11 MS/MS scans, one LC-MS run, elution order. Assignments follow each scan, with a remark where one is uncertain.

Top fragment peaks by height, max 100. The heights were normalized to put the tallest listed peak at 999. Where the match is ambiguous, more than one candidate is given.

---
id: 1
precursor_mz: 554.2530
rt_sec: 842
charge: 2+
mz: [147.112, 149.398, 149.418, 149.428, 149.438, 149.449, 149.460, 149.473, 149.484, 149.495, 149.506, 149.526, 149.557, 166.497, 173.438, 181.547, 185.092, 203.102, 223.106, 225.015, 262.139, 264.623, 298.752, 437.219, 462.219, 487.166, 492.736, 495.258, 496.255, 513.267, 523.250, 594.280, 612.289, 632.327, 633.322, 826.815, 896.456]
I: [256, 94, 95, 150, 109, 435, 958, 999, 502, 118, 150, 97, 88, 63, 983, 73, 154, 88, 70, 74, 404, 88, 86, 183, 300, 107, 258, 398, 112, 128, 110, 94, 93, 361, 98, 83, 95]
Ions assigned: no assignments
Peptide call: not identified
Observed mass: 1106.491 Da

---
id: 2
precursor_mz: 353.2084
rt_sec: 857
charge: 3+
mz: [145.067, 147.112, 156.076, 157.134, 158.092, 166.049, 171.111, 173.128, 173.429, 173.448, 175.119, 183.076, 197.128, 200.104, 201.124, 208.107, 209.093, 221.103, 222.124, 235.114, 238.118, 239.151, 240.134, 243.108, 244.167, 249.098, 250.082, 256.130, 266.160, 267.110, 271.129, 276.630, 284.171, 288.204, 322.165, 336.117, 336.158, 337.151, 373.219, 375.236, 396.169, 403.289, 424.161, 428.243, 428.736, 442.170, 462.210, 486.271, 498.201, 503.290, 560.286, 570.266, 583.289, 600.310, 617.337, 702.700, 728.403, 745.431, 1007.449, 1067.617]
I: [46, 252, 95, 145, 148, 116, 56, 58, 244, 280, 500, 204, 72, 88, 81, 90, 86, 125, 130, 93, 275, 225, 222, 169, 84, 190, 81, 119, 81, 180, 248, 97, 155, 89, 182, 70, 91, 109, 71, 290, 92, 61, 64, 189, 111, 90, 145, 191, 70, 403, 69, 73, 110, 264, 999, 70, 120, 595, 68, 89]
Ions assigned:
ion	m/z
y1	175.119
y2	288.204
y3	375.236
y4	503.290
y5	617.337
y6	745.431
y6++	373.219
y1-NH3	158.092
y4-NH3	486.271
y5-NH3	600.310
y6-NH3	728.403
y7-H2O++	428.243
y7-NH3++	428.736
a2	157.134
internal SI-CO	173.128
internal AQ	200.104
internal SI	201.124
internal NQ	243.108
Peptide call: IAQKNQSIR, probability 99%
Precursor mass error: -0.6 ppm; Explained intensity: 46%; From protein: Endonuclease MutS2 (mutS2, Q189Q3); Observed mass: 1056.603 Da

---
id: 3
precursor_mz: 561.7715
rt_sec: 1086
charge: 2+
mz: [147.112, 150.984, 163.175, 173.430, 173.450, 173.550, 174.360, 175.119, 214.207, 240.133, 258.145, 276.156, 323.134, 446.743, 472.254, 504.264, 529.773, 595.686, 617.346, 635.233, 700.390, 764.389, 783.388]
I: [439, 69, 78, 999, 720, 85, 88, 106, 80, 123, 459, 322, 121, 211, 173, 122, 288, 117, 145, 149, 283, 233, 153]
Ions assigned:
ion	m/z
y1	147.112
y2	276.156
y5	617.346
y6	764.389
y7++	446.743
y8++	504.264
b5	635.233
y2-H2O	258.145
y6-CH4SO	700.390
y8-CH4SO++	472.254
b7-CH4SO	783.388
precursor-CH4SO++	529.773
Peptide call: DDKM[+15.9949]ELVEK, probability 99%
Precursor mass error: +0.9 ppm; Explained intensity: 53%; From protein: Carbon monoxide dehydrogenase (cooS, Q18CR1); Observed mass: 1121.528 Da

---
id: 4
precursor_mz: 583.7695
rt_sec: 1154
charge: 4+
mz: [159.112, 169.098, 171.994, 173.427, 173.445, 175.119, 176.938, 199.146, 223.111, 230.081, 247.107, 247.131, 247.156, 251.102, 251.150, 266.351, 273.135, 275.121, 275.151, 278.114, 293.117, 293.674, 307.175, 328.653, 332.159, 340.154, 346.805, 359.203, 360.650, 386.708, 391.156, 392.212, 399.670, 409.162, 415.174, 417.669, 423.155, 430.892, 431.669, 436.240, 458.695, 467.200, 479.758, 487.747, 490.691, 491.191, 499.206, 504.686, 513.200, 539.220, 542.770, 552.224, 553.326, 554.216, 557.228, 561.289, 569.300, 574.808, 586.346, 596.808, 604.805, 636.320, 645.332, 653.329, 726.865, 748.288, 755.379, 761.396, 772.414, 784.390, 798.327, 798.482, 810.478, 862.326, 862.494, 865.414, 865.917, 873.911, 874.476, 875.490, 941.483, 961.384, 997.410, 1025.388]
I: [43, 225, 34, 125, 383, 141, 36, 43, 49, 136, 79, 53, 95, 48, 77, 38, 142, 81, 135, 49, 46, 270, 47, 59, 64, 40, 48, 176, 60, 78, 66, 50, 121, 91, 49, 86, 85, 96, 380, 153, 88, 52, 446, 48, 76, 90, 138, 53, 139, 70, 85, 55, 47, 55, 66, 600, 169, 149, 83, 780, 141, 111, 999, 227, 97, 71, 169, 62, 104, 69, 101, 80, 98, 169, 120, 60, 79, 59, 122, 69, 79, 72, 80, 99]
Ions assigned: no assignments
Peptide call: not identified
Observed mass: 2331.049 Da

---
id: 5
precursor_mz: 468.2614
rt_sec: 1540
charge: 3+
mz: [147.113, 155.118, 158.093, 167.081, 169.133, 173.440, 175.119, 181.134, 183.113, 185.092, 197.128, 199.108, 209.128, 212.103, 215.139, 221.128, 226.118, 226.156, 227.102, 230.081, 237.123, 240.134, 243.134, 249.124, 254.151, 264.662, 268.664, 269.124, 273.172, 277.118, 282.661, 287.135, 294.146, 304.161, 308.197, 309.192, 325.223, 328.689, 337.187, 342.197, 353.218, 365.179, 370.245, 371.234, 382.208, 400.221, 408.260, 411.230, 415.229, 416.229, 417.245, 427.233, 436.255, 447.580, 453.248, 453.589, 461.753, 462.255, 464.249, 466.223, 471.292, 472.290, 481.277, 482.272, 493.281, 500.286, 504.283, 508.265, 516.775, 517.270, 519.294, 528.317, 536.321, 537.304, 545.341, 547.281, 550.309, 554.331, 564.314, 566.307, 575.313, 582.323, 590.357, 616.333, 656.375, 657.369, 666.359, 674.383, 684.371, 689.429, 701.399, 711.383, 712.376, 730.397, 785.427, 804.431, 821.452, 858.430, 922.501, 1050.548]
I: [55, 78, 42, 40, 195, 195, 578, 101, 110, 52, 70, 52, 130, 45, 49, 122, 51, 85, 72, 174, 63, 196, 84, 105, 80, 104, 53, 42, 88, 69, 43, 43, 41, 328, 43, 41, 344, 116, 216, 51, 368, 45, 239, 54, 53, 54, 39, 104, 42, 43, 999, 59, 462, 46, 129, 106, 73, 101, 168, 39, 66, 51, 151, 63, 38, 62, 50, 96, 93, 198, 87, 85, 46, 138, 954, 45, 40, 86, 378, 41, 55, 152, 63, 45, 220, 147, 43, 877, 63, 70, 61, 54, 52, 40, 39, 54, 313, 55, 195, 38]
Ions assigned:
ion	m/z
y1	175.119
y2	304.161
y3	417.245
y3++	209.128
y9++	582.323
b2	240.134
b4	482.272
b9++	550.309
y1-NH3	158.093
y2-NH3	287.135
y3-NH3	400.221
precursor-H2O+++	462.255
internal NKLY	519.294
Peptide call: [-17.0265]-QKNKLYDLLER, probability 30%
Observed mass: 1401.762 Da

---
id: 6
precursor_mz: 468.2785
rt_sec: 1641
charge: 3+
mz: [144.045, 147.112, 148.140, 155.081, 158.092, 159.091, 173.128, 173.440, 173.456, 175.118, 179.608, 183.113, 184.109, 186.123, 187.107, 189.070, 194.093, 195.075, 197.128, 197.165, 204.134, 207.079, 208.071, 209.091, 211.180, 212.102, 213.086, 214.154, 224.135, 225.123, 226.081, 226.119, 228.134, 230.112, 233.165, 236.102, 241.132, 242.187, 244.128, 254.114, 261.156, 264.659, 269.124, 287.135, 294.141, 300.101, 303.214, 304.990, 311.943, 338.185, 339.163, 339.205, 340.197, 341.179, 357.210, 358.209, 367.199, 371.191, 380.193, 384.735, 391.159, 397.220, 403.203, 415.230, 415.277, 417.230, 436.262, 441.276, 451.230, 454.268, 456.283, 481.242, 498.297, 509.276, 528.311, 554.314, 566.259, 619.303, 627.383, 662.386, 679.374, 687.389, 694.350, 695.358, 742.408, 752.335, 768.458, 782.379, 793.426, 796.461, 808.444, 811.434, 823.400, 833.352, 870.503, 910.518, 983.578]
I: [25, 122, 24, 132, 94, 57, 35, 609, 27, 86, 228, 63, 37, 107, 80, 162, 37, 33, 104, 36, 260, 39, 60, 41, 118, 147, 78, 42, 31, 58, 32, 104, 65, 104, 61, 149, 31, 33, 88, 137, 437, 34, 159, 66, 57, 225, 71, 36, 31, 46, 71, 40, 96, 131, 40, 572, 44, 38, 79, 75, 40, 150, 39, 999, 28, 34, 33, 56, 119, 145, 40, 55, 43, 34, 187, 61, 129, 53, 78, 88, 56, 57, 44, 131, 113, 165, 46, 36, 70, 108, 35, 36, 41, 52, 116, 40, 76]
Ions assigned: no assignments
Peptide call: unknown
Observed mass: 1401.814 Da

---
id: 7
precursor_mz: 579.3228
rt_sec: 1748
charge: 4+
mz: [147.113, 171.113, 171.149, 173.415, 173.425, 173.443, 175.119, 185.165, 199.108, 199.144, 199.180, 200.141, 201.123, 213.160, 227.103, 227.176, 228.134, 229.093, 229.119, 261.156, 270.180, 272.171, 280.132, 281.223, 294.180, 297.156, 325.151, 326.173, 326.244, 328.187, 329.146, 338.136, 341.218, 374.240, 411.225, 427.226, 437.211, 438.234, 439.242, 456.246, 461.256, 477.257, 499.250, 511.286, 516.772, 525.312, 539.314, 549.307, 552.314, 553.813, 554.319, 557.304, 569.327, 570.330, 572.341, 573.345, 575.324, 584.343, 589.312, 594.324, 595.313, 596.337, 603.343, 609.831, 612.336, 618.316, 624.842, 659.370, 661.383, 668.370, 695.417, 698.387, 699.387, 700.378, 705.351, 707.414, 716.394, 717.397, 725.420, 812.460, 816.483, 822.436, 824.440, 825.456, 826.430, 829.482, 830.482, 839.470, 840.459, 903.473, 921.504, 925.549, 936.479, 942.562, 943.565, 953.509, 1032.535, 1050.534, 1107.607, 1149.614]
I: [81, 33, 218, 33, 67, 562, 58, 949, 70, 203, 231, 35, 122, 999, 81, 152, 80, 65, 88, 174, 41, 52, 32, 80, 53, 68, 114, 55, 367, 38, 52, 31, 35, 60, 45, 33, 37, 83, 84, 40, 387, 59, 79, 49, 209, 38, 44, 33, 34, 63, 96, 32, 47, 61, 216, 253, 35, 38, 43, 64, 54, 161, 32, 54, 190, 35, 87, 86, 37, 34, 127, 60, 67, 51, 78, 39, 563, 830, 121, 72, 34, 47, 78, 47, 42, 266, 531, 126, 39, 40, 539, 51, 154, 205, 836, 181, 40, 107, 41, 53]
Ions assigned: no assignments
Peptide call: no confident match
Observed mass: 2313.262 Da
Part of the spectrum fits: VILLGSPTINK (2+), giving y1 147.113, b2 213.160, y2 261.156, b3 326.244, y3 374.240, y5 572.341, y6 659.370, y7 716.394, y8 829.482, y9 942.562

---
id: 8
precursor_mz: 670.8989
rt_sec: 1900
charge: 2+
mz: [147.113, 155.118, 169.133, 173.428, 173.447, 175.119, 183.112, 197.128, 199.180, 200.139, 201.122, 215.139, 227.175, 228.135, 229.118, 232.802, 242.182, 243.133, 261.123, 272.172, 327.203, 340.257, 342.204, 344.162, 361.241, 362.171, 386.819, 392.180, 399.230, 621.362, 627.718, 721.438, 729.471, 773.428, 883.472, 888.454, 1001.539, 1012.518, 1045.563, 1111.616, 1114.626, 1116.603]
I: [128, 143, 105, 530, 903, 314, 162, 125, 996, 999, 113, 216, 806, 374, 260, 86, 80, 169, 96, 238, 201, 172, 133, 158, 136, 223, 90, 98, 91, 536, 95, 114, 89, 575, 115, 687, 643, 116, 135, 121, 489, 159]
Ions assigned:
ion	m/z
y1	175.119
y7	773.428
y8	888.454
y9	1001.539
y10	1114.626
b2	227.175
b3	340.257
a2	199.180
internal IID	342.204
Peptide call: LIIIDGNSIINR, probability 90%
Precursor mass error: +0.7 ppm; Explained intensity: 40%; From protein: DNA polymerase I (polA, Q18AY7); Observed mass: 1339.783 Da

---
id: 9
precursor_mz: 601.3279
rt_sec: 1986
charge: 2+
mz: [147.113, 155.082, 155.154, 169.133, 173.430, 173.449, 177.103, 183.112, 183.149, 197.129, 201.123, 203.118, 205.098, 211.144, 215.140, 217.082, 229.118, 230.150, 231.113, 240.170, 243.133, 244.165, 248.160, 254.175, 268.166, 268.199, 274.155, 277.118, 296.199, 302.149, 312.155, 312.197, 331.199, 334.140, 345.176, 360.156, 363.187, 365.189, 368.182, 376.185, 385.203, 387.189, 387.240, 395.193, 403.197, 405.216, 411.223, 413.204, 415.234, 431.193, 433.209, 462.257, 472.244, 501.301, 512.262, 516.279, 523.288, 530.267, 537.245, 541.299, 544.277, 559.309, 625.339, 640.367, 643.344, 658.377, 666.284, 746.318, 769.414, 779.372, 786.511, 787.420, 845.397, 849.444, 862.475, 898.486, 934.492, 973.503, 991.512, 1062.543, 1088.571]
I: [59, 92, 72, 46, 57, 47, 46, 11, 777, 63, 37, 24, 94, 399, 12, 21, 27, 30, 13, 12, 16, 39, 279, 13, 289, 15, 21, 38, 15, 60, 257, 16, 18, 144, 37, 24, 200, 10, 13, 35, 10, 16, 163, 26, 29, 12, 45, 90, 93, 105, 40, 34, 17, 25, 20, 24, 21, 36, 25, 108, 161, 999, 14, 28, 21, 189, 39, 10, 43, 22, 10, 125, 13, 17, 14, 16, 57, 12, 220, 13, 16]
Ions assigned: no assignments
Peptide call: unassigned
Observed mass: 1200.641 Da

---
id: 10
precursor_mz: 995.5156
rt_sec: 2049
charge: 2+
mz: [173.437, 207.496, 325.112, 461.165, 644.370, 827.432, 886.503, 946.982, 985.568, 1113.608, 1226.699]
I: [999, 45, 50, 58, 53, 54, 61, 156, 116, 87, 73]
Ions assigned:
ion	m/z
y6	644.370
y8	886.503
y9	985.568
y10	1113.608
y11	1226.699
b4-NH3	461.165
Peptide call: QEYGASQIQVLEGLEAVR, probability 90%
Precursor mass error: -0.0 ppm; Explained intensity: 26%; From protein: DNA gyrase subunit B (gyrB, Q18C89); Observed mass: 1989.017 Da

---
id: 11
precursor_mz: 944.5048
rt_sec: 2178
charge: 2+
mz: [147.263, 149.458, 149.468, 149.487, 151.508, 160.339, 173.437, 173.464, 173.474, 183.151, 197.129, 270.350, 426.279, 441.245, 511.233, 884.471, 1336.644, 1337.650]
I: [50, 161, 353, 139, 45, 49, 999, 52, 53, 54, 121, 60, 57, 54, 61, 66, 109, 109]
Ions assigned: no assignments
Peptide call: no confident match
Observed mass: 1886.995 Da

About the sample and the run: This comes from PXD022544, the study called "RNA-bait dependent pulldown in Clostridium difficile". In terms of species, the sample is from Clostridioides difficile 630. Bait RNAs coupled to adaptor-biotin streptavidin Dynabeads M-270; lysate applied, washed, eluted with LDS sample buffer; LC-MS/MS on Orbitrap Fusion. Conditions of this sample: strain: 630; material: cell lysate; extract: RNA-bait pull-down eluate (streptavidin beads). The digestion used trypsin. Tandem mass spectra were obtained on Orbitrap Fusion by means of HCD fragmentation.